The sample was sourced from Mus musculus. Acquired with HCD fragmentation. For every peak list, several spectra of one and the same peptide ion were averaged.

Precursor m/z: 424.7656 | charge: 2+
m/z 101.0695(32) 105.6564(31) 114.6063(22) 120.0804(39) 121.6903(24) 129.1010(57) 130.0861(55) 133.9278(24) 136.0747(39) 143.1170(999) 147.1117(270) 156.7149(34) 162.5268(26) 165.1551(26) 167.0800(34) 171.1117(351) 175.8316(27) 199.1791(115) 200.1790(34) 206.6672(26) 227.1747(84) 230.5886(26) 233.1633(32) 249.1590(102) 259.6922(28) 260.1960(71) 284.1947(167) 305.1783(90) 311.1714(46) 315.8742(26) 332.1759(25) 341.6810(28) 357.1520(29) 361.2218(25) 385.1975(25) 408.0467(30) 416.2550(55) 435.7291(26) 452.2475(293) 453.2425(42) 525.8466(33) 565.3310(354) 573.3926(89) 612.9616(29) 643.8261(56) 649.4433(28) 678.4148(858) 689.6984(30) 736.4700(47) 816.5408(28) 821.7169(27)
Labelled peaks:
| m/z | ion |
|---|---|
| 147.11 | y1 |
| 305.18 | y3 |
| 452.25 | y4 |
| 565.33 | y5 |
| 678.41 | y6 |
| 171.11 | b2 |
| 284.19 | b3 |
| 129.10 | y1-H2O |
| 130.09 | y1-NH3 |
| 143.12 | a2 |
| 199.18 | int. IL-CO |
| 227.17 | int. IL |
| 120.08 | F immonium |
| 200.18 | int. IL-CO M+1 |
Assignment: IGILFASK - 0.98
Theoretical neutral mass: 847.5167 Da
Explained intensity: 74%
Backbone bonds with an ion: 5 of 7
Protein's organism: Mus musculus